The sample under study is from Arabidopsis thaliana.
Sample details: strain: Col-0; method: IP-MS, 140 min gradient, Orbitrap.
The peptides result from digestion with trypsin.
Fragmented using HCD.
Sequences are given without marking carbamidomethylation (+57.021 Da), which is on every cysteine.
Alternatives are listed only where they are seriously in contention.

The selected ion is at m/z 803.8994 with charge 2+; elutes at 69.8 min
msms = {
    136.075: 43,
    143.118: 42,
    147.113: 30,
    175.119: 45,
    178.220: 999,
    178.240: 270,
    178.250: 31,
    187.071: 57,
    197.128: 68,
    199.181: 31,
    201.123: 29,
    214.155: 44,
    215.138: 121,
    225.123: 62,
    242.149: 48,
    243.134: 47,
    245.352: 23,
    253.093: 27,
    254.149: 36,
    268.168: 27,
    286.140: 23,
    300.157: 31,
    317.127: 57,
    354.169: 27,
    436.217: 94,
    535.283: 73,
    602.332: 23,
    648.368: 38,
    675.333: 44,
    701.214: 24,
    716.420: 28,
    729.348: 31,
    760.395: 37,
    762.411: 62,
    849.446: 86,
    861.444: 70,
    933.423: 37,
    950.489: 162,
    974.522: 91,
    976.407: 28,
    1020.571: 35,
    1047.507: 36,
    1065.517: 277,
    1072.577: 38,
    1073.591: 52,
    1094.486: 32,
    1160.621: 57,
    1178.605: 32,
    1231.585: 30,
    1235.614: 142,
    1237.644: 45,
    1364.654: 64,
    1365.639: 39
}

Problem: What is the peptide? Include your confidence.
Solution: ELEGIDTSNIVSSSR
Probability correct: 0.99

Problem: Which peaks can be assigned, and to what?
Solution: y1 = 175.119 | y4 = 436.217 | y5 = 535.283 | y6 = 648.368 | y7 = 762.411 | y8 = 849.446 | y9 = 950.489 | y10 = 1065.517 | y11 = 1178.605 | y12 = 1235.614 | y13 = 1364.654 | b2 = 243.134 | y10-H2O = 1047.507 | b2-H2O = 225.123 | b3-H2O = 354.169 | a2 = 215.138 | internal GID = 286.140 | internal LEG = 300.157

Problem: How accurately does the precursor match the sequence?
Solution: We calculate m/z 803.8996, so the error is -0.2 ppm.